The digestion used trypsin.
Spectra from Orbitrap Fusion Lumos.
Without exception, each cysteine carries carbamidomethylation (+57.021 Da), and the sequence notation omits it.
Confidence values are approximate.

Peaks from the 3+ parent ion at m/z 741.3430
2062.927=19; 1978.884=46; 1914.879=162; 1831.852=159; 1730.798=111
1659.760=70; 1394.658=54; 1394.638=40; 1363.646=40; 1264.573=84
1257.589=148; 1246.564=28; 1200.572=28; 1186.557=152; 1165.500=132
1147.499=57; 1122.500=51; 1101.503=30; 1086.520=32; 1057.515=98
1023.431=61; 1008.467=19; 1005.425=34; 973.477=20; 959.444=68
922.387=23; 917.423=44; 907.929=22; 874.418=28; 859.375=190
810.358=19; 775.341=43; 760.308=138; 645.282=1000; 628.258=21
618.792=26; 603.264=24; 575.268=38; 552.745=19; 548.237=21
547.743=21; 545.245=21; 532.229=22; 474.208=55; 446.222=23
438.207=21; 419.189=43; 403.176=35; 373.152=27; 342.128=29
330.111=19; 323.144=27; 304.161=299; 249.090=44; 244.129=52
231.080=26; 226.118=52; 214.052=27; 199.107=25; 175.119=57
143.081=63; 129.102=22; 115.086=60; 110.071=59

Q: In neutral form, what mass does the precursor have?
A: The calculation (m/z − 1.00728) × 3 returns 2221.007 Da.

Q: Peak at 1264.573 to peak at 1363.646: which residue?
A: The gap equals 99.073 and corresponds to valine (V), which has a residue mass of 99.068.

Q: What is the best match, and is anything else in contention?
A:
- AATM(ox)TAAGHHAEVVVDPEDER: 0.99

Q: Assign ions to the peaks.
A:
  175.119 y1
  304.161 y2
  419.189 y3
  548.237 y4
  645.282 y5
  323.144 y5++
  760.308 y6
  859.375 y7
  1057.515 y9
  1186.557 y10
  1257.589 y11
  1394.658 y12
  1659.760 y15
  1730.798 y16
  1831.852 y17
  1978.884 y18
  143.081 b2
  244.129 b3
  1165.500 b12
  1264.573 b13
  1363.646 b14
  628.258 y5-NH3
  1914.879 y18-CH4SO
  2062.927 y19-NH3
  226.118 b3-H2O
  373.152 b4-H2O
  545.245 b6-H2O
  810.358 b9-H2O
  1101.503 b12-CH4SO
  1147.499 b12-H2O
  1200.572 b13-CH4SO
  1246.564 b13-H2O
  115.086 a2
  231.080 internal TM(ox)-H2O
  249.090 internal TM(ox)
  342.128 internal DPE
  110.071 immonium H

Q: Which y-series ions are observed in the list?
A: y1, y2, y3, y4, y5, y6, y7, y9, y10, y11, y12, y15, y16, y17 and y18.